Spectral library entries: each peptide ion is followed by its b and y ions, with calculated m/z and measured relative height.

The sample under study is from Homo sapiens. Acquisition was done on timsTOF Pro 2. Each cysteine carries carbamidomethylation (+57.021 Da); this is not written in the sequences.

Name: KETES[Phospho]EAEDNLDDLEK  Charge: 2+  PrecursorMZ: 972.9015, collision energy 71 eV
258.145(92) (b2) | 276.155(42) (y2)
359.193(53) (b3) | 389.239(40) (y3)
488.235(100) (b4) | 504.266(43) (y4)
619.293(51) (y5) | 655.233(7) (b5)
732.377(62) (y6) | 784.276(17) (b6)
846.420(55) (y7) | 855.313(39) (b7)
961.447(41) (y8) | 984.356(31) (b8)
1090.490(43) (y9) | 1099.383(24) (b9)
1161.527(40) (y10) | 1213.426(48) (b10)
1290.570(18) (y11) | 1326.510(24) (b11)
1441.537(36) (b12) | 1457.568(36) (y12)
1556.564(39) (b13) | 1669.648(36) (b14)
1687.658(9) (y14) | 1798.690(8) (b15)
1816.701(34) (y15)

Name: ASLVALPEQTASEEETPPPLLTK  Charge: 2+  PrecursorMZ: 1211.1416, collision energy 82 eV
248.160(30) (y2) | 272.160(49) (b3)
361.245(35) (y3) | 371.229(30) (b4)
442.266(78) (b5) | 474.329(40) (y4)
555.350(58) (b6) | 571.381(34) (y5)
652.403(18) (b7) | 668.434(100) (y6)
765.487(100) (y7) | 781.445(22) (b8)
866.535(22) (y8) | 909.504(31) (b9)
995.577(11) (y9) | 1010.552(29) (b10)
1081.589(23) (b11) | 1124.620(29) (y10)
1168.621(27) (b12) | 1253.662(24) (y11)
1297.663(18) (b13) | 1340.694(19) (y12)
1411.731(19) (y13) | 1426.706(18) (b14)
1512.779(18) (y14) | 1555.749(9) (b15)
1640.838(19) (y15) | 1656.796(9) (b16)
1753.849(12) (b17) | 1769.880(20) (y16)
1850.902(15) (b18) | 1866.933(28) (y17)
1980.017(13) (y18)

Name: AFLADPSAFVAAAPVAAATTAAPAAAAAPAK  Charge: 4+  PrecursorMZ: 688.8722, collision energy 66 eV
218.150(29) (y2) | 219.113(100) (b2)
315.203(35) (y3) | 332.197(38) (b3)
384.224(54) (y9(2+)) | 386.240(60) (y4)
403.234(32) (b4) | 455.261(14) (y11(2+))
457.277(72) (y5) | 518.261(30) (b5)
528.314(48) (y6) | 599.351(45) (y7)
615.314(25) (b6) | 670.388(39) (y8)
702.346(40) (b7) | 767.441(51) (y9)
773.383(10) (b8) | 838.478(28) (y10)
909.515(37) (y11) | 920.451(20) (b9)
1010.563(15) (y12) | 1019.520(20) (b10)
1090.557(33) (b11) | 1111.611(11) (y13)
1161.594(14) (b12) | 1182.648(11) (y14)
1232.631(12) (b13) | 1324.722(25) (y16)
1423.790(15) (y17)

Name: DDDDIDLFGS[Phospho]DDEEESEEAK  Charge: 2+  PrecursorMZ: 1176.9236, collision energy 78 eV
218.150(6) (y2) | 231.061(15) (b2)
346.088(26) (b3) | 347.193(8) (y3)
461.115(100) (b4) | 476.235(10) (y4)
563.267(27) (y5) | 574.199(22) (b5)
689.226(22) (b6) | 692.310(22) (y6)
802.310(22) (b7) | 821.352(15) (y7)
949.379(11) (b8) | 950.395(9) (y8)
1006.400(2) (b9) | 1065.422(6) (y9)
1180.449(3) (y10) | 1347.447(2) (y11)
1403.452(6) (b12) | 1404.469(9) (y12)
1532.495(7) (b13) | 1551.537(8) (y13)
1664.621(2) (y14) | 1779.648(7) (y15)
1790.580(12) (b15)

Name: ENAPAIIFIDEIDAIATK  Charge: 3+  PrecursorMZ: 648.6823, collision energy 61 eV
244.093(100) (b2) | 248.160(82) (y2)
432.282(72) (y4) | 483.220(53) (b5)
503.319(54) (y5) | 596.304(25) (b6)
618.330(91) (y11(2+)) | 618.346(25) (y6)
709.388(86) (b7) | 731.430(44) (y7)
856.456(42) (b8) | 860.472(28) (y8)
975.499(94) (y9) | 1235.652(58) (y11)

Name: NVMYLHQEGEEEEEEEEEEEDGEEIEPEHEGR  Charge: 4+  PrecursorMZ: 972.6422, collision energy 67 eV
345.159(55) (b3) | 361.183(80) (y3)
498.242(29) (y4) | 508.222(60) (b4)
601.269(100) (b10(2+)) | 621.307(54) (b5)
698.802(22) (y12(2+)) | 724.337(49) (y6)
758.365(45) (b6) | 794.833(55) (b13(2+))
827.845(72) (y14(2+)) | 853.380(45) (y7)
956.888(91) (y16(2+)) | 966.464(52) (y8)
1085.930(47) (y18(2+)) | 1201.531(61) (b10)
1214.973(42) (y20(2+)) | 1224.549(23) (y10)
1281.571(44) (y11) | 1459.616(50) (b12)
1588.658(11) (b13) | 1846.744(24) (b15)

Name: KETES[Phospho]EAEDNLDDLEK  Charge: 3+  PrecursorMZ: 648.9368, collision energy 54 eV
258.145(68) (b2) | 276.155(68) (y2)
359.193(76) (b3) | 366.692(94) (y6(2+))
389.239(52) (y3) | 428.160(55) (b7(2+))
488.235(100) (b4) | 504.266(83) (y4)
619.293(96) (y5) | 732.377(43) (y6)
784.276(67) (b6) | 793.809(84) (y13(2+))
846.420(27) (y7) | 855.313(84) (b7)
961.447(61) (y8) | 984.356(60) (b8)
1090.490(58) (y9) | 1099.383(46) (b9)
1213.426(29) (b10)

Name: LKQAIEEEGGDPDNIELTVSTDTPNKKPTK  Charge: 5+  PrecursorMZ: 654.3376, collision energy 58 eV
242.186(52) (b2) | 248.160(78) (y2)
342.208(80) (b6(2+)) | 345.213(91) (y3)
370.245(56) (b3) | 406.753(97) (y7(2+))
441.282(57) (b4) | 473.308(40) (y4)
514.790(100) (y9(2+)) | 554.366(44) (b5)
608.830(89) (y11(2+)) | 658.364(60) (y12(2+))
708.888(75) (y13(2+)) | 886.494(55) (y16(2+))
913.547(61) (y8) | 1028.573(46) (y9)
1170.564(11) (b11) | 1216.653(56) (y11)
1315.722(33) (y12) | 1416.769(54) (y13)

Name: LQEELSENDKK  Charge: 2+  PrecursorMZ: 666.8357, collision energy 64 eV
242.150(16) (b2) | 275.208(28) (y2)
371.193(15) (b3) | 390.235(11) (y3)
500.235(7) (b4) | 504.278(20) (y4)
613.319(11) (b5) | 633.320(20) (y5)
720.352(100) (y6) | 833.436(27) (y7)
962.479(12) (y8) | 1091.521(24) (y9)
1186.559(11) (b10) | 1219.580(13) (y10)

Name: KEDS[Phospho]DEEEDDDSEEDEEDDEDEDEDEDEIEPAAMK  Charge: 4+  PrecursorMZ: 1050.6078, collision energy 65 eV
259.144(14) (y5(2+)) | 278.153(16) (y2)
349.190(24) (y3) | 373.172(16) (b3)
380.207(30) (y7(2+)) | 420.228(14) (y4)
444.728(28) (y8(2+)) | 517.280(100) (y5)
540.170(18) (b4) | 646.323(51) (y6)
655.197(13) (b5) | 694.206(16) (b11(2+))
737.722(20) (b12(2+)) | 759.407(47) (y7)
784.240(16) (b6) | 802.244(4) (b13(2+))
866.765(16) (b14(2+)) | 868.346(28) (y15(2+))
888.450(21) (y8) | 913.282(17) (b7)
1003.477(12) (y9) | 1042.325(19) (b8)
1110.835(19) (b18(2+)) | 1112.416(18) (y19(2+))
1132.519(18) (y10) | 1157.352(8) (b9)
1247.546(16) (y11) | 1272.379(9) (b10)
1354.904(25) (b22(2+)) | 1376.589(15) (y12)
1387.406(12) (b11) | 1412.418(14) (b23(2+))
1474.438(15) (b12) | 1476.939(15) (b24(2+))
1491.616(7) (y13) | 1534.452(6) (b25(2+))
1579.550(13) (y27(2+)) | 1603.480(3) (b13)
1620.658(11) (y14) | 1656.487(11) (b27(2+))
1721.008(15) (b28(2+)) | 1732.523(3) (b14)
1735.685(15) (y15) | 1842.072(3) (b30(2+))
1890.598(10) (b31(2+)) | 1926.117(3) (b32(2+))

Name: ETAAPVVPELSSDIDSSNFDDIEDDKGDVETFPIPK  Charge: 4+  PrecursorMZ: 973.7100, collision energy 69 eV
231.098(43) (b2) | 244.166(100) (y2)
302.135(55) (b3) | 373.172(44) (b4)
454.302(34) (y4) | 470.225(46) (b5)
569.293(57) (b6) | 601.371(40) (y5)
668.361(48) (b7) | 702.419(31) (y6)
795.388(40) (y14(2+)) | 831.461(38) (y7)
851.930(41) (y15(2+)) | 894.457(39) (b9)
909.444(50) (y16(2+)) | 930.529(15) (y8)
966.957(51) (y17(2+)) | 1007.541(15) (b10)
1040.491(44) (y18(2+)) | 1045.556(17) (y9)
1097.513(46) (y19(2+)) | 1102.578(39) (y10)
1141.029(72) (y20(2+)) | 1184.545(37) (y21(2+))
1230.673(14) (y11) | 1242.058(44) (y22(2+))
1296.632(23) (b13) | 1345.700(16) (y12)
1356.114(32) (y24(2+)) | 1399.630(37) (y25(2+))
1460.727(44) (y13) | 1499.688(39) (y27(2+))
1564.209(30) (y28(2+)) | 1589.769(13) (y14)
1612.736(36) (y29(2+)) | 1702.853(23) (y15)

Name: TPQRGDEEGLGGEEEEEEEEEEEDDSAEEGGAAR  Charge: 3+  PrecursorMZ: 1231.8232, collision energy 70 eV
246.156(32) (y2) | 317.193(11) (y3)
374.215(59) (y4) | 431.236(82) (y5)
483.267(42) (b4) | 542.257(53) (b10(2+))
560.279(74) (y6) | 655.316(47) (b6)
689.321(49) (y7) | 728.321(63) (b14(2+))
760.358(23) (y8) | 784.358(100) (b7)
792.842(66) (b15(2+)) | 847.390(52) (y9)
857.364(72) (b16(2+)) | 913.401(76) (b8)
921.885(56) (b17(2+)) | 962.417(23) (y10)
970.422(20) (b9) | 986.406(68) (b18(2+))
1077.444(59) (y11) | 1083.506(37) (b10)
1140.528(18) (b11) | 1179.970(48) (b21(2+))
1197.549(22) (b12) | 1206.487(61) (y12)
1309.013(63) (b23(2+)) | 1326.592(68) (b13)
1335.530(20) (y13) | 1391.034(67) (y26(2+))
1455.635(39) (b14) | 1464.572(8) (y14)
1503.074(84) (b27(2+)) | 1577.590(26) (y29(2+))
1713.720(23) (b16) | 1724.657(52) (b32(2+))
1851.700(8) (y17) | 1971.805(50) (b18)
1980.742(9) (y18)